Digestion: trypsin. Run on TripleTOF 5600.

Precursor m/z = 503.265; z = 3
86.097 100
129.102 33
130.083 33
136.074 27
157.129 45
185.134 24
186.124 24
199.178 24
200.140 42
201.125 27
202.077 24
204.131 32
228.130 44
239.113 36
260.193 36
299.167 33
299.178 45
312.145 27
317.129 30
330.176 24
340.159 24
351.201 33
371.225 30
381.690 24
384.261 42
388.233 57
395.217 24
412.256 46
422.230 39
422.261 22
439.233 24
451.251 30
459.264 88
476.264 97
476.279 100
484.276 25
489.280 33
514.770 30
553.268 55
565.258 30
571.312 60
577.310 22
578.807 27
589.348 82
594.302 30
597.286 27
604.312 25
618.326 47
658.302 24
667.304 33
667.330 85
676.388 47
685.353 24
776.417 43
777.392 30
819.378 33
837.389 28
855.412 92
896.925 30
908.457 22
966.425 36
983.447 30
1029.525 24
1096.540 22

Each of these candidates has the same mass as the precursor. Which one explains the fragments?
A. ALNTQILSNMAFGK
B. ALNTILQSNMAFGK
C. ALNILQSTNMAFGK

Final answer: C, ALNILQSTNMAFGK. Ion types: b and y; matched: 4 for A, 4 for B and 8 for C.

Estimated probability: 99%
Annotated peaks:
86.097 → immonium L/I
855.412 → y_8
667.330 → y_6
412.256 → b_4
384.261 → a_4
966.425 → y_9-NH3
299.167 → b_3
129.102 → y_1-H2O
351.201 → y_3
204.131 → y_2
983.447 → y_9
837.389 → y_8-H2O
186.124 → y_2-H2O
1096.540 → y_10